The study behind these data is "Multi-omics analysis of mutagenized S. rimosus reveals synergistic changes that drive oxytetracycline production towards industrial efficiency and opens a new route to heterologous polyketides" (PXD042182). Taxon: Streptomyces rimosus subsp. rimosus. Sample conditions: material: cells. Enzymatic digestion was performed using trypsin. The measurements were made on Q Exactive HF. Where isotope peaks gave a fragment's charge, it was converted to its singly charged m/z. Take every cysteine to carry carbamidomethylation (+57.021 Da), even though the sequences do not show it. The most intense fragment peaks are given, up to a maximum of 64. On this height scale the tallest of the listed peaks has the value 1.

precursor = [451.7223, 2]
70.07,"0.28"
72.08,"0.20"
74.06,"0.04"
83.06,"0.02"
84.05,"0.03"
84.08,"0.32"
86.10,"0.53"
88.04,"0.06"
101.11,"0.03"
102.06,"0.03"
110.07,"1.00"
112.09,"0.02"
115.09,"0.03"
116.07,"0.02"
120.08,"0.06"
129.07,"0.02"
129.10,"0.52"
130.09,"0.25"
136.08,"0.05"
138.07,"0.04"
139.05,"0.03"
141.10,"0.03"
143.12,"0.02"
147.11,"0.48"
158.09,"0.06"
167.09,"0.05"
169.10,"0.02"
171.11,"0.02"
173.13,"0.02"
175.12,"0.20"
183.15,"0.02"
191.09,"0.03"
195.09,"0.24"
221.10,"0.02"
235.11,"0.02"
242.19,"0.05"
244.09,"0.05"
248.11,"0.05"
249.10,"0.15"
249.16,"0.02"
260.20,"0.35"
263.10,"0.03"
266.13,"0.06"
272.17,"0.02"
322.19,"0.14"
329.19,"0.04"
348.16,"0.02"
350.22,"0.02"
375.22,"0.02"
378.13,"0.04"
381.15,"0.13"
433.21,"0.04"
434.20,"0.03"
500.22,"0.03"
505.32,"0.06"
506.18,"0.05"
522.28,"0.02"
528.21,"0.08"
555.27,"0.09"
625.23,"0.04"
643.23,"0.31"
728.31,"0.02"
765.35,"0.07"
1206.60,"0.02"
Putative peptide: HGADFDLK (very high)
Formula: C40H59N11O13
Intensity explained: 64%
Bond coverage: 6 of 7
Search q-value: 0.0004
Taxon: Streptomyces rimosus
Order taken from the database: H1-G2
Assignments: y1 147.11 | y2 260.20 | y3 375.22 | b2 195.09 | b3 266.13 | b4 381.15 | y1-H2O 129.10 | y1-NH3 130.09 | y2-H2O 242.19 | b3-H2O 248.11 | b6-H2O 625.23 | a2 167.09 | internal GA 129.07 | internal DF-CO 235.11 | internal GAD 244.09 | internal DF 263.10 | internal DFD 378.13 | imm K-NH3 84.08 | imm L/I 86.10 | imm D 88.04 | imm K 101.11 | imm H 110.07 | imm F 120.08